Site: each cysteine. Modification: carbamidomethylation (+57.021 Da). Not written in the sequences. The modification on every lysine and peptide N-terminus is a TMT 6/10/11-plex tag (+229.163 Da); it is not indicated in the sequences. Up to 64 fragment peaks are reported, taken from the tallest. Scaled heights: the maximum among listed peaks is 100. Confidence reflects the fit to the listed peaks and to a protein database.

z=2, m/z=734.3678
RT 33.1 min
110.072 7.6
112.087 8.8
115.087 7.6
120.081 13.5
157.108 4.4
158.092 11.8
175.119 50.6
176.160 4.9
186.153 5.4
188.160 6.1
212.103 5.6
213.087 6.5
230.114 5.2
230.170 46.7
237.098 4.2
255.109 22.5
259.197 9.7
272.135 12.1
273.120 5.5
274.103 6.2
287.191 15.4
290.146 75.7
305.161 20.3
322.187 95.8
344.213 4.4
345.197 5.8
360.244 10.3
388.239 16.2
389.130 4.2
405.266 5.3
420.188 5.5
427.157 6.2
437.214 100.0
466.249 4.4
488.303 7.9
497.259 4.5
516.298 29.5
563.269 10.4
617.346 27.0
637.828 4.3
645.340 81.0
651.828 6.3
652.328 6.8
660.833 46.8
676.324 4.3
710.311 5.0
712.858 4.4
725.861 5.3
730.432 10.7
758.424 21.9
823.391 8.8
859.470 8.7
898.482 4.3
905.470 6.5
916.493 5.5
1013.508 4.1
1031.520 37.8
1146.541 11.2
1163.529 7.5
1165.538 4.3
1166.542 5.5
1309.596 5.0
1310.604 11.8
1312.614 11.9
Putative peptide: GTQEITGDDRF - confident, 99%
Monoisotopic mass: 1466.7204 Da | Share of listed intensity explained: 64% | Bonds covered: 10 of 10 | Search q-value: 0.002 | From protein: Titin (Ttn, A2ASS6) | Taxon: Mus musculus | Neutral mass: 1466.721 Da | Specificity: one end was not made by the enzyme | Order taken from the database: none
Labelled peaks:
112.087	imm. R-NH3
120.081	imm. F
212.103	internal-TQ-H2O
230.114	internal-TQ
230.170	whole tag
259.197	a1
272.135	internal-DR
274.103	internal-TGD
287.191	b1
305.161	y2-NH3
322.187	y2
360.244	a2
388.239	b2
389.130	internal-TGDD
420.188	y3-NH3
437.214	y3
488.303	a3
516.298	b3
617.346	a4
645.340	b4
651.828	b10²⁺
652.328	b10²⁺ M+1
710.311	y6
730.432	a5
758.424	b5
823.391	y7
859.470	b6
898.482	b7-H2O
916.493	b7
1013.508	b8-H2O
1031.520	b8
1146.541	b9
1163.529	y10-H2O

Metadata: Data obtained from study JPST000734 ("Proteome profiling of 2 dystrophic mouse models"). Sample source (organism): Mus musculus. The sample: strain: C57BL/6 background; material: tibialis anterior muscle; health: mixed: healthy and Duchenne muscular dystrophy models; time: 80 weeks of age; multiplexed genotypes: wild type, mdx, mdx52 (3 mice each); fraction: IEF fraction 16. Proteolysis was carried out with trypsin. Acquired on Q Exactive with HCD.